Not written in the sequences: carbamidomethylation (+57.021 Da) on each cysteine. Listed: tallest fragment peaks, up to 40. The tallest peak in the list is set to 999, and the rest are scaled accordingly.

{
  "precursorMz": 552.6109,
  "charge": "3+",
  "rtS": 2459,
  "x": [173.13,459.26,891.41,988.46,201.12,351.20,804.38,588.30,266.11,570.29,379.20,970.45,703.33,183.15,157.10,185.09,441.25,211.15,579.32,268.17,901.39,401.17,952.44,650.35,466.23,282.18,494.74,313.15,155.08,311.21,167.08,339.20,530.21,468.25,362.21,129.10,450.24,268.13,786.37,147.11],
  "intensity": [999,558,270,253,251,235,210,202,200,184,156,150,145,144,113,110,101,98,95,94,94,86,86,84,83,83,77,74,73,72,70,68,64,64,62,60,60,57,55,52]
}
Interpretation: SLEGPLAPSTDEPSQK
How sure: 0.99
Chemical formula: C70H114N18O28 | Mass error: +3.5 ppm | Intensity explained: 83% | Bond coverage: 9 of 15 | Measured neutral mass: 1654.811 Da | Order taken from the database: S1-L2, E3-A7, S14-Q15
Interpreted peaks: y1-H2O 129.10; y1 147.11; int. GP 155.08; int. PS-CO 157.10; int. PS-H2O 167.08; a2 173.13; int. PL-CO 183.15; int. PS 185.09; b2 201.12; int. PL 211.15; int. GPL 268.17; int. PLA 282.18; int. PSQ 313.15; int. GPLA 339.20; y3 362.21; int. PSTD 401.17; y4-H2O 441.25; y4 459.26; b5-H2O 466.23; y9^2+ 494.74; int. PSTDE 530.21; y5-H2O 570.29; b6-H2O 579.32; y5 588.30; b7-H2O 650.35; y6 703.33; y7-H2O 786.37; y7 804.38; y8 891.41; y9-H2O 970.45; y9 988.46

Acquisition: Species: Homo sapiens. enzyme=trypsin. Peptides were fragmented with HCD.